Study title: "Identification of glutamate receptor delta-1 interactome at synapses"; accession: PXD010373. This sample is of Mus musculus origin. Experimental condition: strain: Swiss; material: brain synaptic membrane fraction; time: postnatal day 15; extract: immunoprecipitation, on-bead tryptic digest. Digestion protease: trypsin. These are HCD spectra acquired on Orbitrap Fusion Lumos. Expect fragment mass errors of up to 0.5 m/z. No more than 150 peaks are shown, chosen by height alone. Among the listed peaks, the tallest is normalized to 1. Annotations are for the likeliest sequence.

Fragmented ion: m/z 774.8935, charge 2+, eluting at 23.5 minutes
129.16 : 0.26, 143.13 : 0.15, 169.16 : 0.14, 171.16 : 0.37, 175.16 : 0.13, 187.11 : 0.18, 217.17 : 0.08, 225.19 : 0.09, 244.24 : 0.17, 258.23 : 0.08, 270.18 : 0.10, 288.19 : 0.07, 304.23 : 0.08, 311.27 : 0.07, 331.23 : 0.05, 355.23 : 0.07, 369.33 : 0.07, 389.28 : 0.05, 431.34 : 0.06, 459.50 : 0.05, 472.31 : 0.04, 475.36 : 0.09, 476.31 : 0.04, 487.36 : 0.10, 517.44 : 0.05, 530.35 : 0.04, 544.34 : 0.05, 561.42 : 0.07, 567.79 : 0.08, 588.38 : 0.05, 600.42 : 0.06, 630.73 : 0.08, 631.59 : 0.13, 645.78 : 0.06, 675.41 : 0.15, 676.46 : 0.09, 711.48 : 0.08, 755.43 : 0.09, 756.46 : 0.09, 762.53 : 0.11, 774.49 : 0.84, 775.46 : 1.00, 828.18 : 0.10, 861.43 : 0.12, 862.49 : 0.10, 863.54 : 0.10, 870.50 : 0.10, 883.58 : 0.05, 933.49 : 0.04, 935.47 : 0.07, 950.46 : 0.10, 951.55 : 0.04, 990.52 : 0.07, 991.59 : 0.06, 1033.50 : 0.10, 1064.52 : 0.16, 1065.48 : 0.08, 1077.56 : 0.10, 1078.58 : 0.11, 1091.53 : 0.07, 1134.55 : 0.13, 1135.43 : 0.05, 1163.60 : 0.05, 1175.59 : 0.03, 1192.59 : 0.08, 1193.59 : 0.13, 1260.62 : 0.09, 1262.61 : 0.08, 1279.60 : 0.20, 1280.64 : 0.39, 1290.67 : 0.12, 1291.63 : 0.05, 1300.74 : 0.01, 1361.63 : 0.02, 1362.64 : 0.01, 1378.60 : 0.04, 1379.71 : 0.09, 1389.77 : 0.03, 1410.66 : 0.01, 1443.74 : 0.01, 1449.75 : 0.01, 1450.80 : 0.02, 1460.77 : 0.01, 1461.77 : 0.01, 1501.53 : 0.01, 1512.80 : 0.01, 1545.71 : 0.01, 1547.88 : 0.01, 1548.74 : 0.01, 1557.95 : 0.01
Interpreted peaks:
129.16 y1-H2O
143.13 a2
171.16 b2
244.24 y2
270.18 b3
331.23 y3
431.34 y9^2
472.31 b5
475.36 y5
588.38 y6
675.41 y7
861.43 y9
933.49 a10
990.52 y10
1077.56 y11
1175.59 y12-NH3
1192.59 y12
1262.61 y13-NH3
1279.60 y13
1361.63 y14-NH3
1362.64 y14-NH3 iso1
1378.60 y14
1449.75 y15
Candidate: VAVSDSESVSLSGSPK
ID confidence: 99%
Mods: none; Cleavages seen: 12 of 15; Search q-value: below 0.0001; Protein's organism: Mus musculus; Observed mass: 1547.772 Da; Order taken from the database: S8-V9, S12-G13, P15-K16